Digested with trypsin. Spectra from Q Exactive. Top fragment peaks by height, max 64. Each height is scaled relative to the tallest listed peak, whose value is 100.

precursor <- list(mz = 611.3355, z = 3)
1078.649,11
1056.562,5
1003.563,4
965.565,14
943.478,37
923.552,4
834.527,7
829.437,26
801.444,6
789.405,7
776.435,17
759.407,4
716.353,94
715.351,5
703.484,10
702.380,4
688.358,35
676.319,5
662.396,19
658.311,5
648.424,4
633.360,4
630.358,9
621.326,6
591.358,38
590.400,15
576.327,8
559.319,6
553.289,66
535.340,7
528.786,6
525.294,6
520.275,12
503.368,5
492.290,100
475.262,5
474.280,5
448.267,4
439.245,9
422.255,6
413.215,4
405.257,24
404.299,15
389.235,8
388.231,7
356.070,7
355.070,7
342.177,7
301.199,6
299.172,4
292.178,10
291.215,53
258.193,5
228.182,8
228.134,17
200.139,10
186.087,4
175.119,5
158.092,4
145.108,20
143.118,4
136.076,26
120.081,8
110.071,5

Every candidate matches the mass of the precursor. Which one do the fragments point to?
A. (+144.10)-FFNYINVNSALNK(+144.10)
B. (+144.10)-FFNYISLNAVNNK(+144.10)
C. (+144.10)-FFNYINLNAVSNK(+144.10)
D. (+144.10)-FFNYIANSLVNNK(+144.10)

Best fit: C
Matched fragment ions of the b and y series: 9 for A, 8 for B, 14 for C and 8 for D.

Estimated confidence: firm, 99%
Assigned peaks: 291.22 (y1); 405.26 (y2); 492.29 (y3); 591.36 (y4); 662.40 (y5); 776.44 (y6); 1003.56 (y8); 292.18 (b1); 439.25 (b2); 553.29 (b3); 716.35 (b4); 829.44 (b5); 943.48 (b6); 1056.56 (b7); 388.23 (y2-NH3); 474.28 (y3-H2O); 475.26 (y3-NH3); 759.41 (y6-NH3); 525.29 (a3); 688.36 (a4); 801.44 (a5); 158.09 (int. NA-CO); 186.09 (int. NA); 200.14 (int. IN-CO); 228.13 (int. IN); 299.17 (int. LNA); 342.18 (int. NLN); 413.22 (int. NLNA); 120.08 (Imm-F); 136.08 (Imm-Y); 145.11 (whole tag)